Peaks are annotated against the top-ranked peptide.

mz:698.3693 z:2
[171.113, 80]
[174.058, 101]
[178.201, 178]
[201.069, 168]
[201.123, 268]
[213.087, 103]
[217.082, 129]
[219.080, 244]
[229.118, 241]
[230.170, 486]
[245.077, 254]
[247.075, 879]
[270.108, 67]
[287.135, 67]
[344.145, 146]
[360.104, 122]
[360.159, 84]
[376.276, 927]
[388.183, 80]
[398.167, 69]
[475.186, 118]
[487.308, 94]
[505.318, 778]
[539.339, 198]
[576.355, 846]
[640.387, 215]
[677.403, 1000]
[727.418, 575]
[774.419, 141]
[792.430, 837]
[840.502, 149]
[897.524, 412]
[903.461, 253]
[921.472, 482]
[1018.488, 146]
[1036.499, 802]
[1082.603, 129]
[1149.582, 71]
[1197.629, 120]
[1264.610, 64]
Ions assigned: 376.276 y1 +K(tmt), 539.339 y2 +Y, 640.387 y3 +T, 727.418 y4 +S, 840.502 y5 +L, 897.524 y6 +G, 1082.603 y8 +GQ, 1197.629 y9 +D, 171.113 a2, 270.108 int. PDG, 398.167 int. PDGQ, 230.170 cleaved tag
Likeliest peptide: TPDGQGLSTYK(tmt) [secure, 99%]
Modifications: a TMT 6/10/11-plex tag on K11; Monoisotopic mass: 1394.7244 Da; Precursor mass error: -0.3 ppm; Share of listed intensity explained: 28%; Backbone bonds with an ion: 8 of 10; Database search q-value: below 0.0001; Protein: Proteasome adapter and scaffold protein ECM29 (Ecpas, Q6PDI5); Organism: Mus musculus; Measured neutral mass: 1394.724 Da

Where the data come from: organism=Mus musculus. Proteolysis was carried out with trypsin. Tandem mass spectra were obtained on Orbitrap Fusion Lumos by means of HCD fragmentation.